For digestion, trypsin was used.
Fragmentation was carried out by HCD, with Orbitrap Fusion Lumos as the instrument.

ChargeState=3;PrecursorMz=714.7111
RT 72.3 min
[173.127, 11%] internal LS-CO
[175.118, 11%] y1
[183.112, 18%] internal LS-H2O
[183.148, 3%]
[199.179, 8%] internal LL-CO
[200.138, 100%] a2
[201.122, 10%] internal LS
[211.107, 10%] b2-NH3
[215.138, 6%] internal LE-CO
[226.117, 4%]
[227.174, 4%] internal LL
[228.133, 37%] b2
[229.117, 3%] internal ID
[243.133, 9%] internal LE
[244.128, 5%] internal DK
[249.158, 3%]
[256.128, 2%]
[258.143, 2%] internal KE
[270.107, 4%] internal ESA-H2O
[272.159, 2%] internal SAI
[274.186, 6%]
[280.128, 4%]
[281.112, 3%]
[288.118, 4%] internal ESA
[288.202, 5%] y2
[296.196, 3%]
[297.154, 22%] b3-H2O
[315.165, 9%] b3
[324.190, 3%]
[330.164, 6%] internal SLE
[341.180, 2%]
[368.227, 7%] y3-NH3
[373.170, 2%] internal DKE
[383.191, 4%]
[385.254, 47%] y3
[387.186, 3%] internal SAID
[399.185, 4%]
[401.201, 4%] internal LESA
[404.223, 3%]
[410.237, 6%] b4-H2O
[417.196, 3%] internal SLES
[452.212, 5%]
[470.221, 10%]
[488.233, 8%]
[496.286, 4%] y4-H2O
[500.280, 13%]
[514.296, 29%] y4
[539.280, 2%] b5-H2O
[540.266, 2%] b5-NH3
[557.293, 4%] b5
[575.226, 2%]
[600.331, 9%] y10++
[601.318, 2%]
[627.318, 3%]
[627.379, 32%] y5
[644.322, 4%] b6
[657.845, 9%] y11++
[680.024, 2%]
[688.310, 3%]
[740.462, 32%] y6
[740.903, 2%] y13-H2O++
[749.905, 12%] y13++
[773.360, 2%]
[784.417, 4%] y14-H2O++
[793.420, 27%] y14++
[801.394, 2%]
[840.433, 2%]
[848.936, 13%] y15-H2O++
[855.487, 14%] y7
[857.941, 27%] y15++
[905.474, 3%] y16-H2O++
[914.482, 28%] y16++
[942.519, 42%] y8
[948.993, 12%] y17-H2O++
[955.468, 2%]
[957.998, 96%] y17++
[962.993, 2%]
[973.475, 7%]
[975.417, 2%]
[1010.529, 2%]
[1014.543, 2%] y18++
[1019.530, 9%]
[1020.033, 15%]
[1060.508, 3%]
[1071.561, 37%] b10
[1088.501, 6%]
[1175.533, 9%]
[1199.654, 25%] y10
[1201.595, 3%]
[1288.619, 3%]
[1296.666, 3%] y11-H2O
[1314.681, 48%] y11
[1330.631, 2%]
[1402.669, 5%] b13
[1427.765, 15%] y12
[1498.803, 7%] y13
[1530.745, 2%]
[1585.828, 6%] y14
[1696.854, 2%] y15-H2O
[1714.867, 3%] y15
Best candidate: NLSLESAIDKESDLLEPLR
Assignment confidence: near certain, 99%
Elemental formula: C92H156N24O34 | Theoretical neutral mass: 2141.1216 Da | Matched intensity: 85% | Backbone bonds with an ion: 18 of 18 | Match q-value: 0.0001